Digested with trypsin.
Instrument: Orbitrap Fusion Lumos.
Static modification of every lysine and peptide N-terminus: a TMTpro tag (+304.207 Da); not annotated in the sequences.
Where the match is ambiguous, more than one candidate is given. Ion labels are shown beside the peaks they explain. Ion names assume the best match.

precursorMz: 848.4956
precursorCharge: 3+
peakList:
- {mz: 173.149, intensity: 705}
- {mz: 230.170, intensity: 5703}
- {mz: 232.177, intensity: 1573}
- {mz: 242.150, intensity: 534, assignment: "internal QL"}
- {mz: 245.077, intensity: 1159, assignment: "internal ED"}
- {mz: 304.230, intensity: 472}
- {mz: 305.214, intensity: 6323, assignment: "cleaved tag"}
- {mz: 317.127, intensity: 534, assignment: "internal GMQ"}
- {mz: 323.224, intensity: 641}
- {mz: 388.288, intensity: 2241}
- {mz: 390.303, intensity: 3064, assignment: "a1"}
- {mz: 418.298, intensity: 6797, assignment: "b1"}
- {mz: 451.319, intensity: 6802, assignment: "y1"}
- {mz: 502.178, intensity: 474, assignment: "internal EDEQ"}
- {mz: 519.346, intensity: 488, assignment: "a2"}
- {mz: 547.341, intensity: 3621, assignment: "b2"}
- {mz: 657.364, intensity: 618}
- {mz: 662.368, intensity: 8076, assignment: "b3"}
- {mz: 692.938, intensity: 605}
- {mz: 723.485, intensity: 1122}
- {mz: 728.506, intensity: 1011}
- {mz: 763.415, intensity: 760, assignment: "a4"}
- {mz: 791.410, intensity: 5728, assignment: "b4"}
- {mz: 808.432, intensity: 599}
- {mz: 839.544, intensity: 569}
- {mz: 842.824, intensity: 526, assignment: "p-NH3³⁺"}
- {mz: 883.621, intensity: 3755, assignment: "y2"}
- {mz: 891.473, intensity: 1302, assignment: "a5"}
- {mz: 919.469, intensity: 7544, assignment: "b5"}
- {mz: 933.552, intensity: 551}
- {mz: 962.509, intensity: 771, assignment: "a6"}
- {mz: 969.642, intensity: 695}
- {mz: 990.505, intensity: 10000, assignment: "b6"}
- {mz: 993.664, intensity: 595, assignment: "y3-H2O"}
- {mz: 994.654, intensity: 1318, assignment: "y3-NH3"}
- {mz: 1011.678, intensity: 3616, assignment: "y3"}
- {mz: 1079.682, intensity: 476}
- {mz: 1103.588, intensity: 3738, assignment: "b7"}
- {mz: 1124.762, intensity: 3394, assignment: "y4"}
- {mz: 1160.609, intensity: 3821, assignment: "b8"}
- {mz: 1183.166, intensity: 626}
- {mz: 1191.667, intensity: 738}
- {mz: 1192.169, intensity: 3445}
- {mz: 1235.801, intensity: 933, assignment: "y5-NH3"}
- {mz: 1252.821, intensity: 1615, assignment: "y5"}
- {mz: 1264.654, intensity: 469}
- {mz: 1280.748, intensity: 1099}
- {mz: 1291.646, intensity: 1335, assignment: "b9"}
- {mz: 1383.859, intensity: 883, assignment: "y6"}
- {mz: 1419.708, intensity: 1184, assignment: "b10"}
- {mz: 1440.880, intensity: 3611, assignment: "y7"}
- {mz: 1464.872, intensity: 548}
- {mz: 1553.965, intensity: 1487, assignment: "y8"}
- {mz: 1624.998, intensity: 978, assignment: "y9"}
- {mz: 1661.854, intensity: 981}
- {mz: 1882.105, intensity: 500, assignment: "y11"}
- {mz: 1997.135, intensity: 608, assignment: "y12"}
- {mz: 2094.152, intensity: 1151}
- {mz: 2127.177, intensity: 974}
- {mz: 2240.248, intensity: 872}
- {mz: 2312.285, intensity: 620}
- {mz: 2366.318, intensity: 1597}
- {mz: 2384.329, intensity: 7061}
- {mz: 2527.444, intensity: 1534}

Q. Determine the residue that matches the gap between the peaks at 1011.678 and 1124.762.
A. The gap amounts to 113.084; the matching residue is leucine or isoleucine (L/I) at residue mass 113.084.

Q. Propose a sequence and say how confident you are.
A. IEDEQALGMQLQKK
Confidence in the match: 99%

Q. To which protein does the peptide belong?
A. Myosin-4 (Myh4, Q5SX39), residues 1098 to 1111; number of other genes with the same peptide: 1.

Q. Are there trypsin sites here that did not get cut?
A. 1, C-terminal to K13.

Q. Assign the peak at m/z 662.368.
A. The peak at m/z 662.368 is b3: the first 3 residues (IED), charge 1+.

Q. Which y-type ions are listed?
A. y1, y2, y3, y4, y5, y6, y7, y8, y9, y11 and y12.